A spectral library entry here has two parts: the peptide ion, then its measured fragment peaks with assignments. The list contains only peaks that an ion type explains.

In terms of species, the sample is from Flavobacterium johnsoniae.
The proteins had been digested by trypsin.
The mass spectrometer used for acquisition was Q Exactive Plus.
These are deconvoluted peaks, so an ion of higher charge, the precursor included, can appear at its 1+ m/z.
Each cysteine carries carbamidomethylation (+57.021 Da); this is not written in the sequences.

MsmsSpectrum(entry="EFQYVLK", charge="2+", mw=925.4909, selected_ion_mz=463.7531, peaks=[(72.081,39.0,"immonium V"),(84.045,33.9,"immonium E-18"),(84.081,51.5,"immonium K-17"),(86.097,42.5,"immonium L/I"),(101.071,69.6,"immonium Q"),(102.055,13.7,"a1"),(120.081,82.9,"immonium F"),(129.102,100.0,"y1-18"),(130.086,40.8,"y1-17"),(136.075,20.2,"immonium Y"),(147.112,87.6,"y1"),(242.185,9.9,"y2-18"),(249.122,36.9,"a2"),(259.107,43.0,"b2-18"),(260.196,90.7,"y2"),(359.264,34.6,"y3"),(387.165,82.0,"b3-18"),(391.197,15.4,"int. QYV"),(405.176,7.5,"b3"),(522.328,61.0,"y4"),(550.227,8.3,"b4-18"),(633.359,49.0,"y5-17"),(650.386,24.6,"y5")])
Confidence: 0.98

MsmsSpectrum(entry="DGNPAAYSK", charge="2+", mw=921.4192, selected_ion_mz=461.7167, peaks=[(70.066,10.0,"immonium P"),(84.081,4.1,"immonium K-17"),(87.056,38.7,"immonium N"),(88.040,18.7,"a1"),(129.103,5.6,"y1-18"),(130.086,1.8,"y1-17"),(136.075,13.4,"immonium Y"),(145.061,9.3,"a2"),(147.112,6.9,"y1"),(173.056,18.7,"b2"),(216.133,1.9,"y2-18"),(234.144,9.8,"y2"),(240.134,12.0,"int. PAA"),(269.087,7.2,"b3-18"),(287.098,7.7,"b3"),(397.209,12.6,"y3"),(403.198,6.1,"int. PAAY"),(468.246,11.7,"y4"),(490.232,2.9,"int. PAAYS"),(539.282,11.0,"y5"),(618.320,2.1,"y6-18"),(636.334,100.0,"y6")])
Confidence: 0.99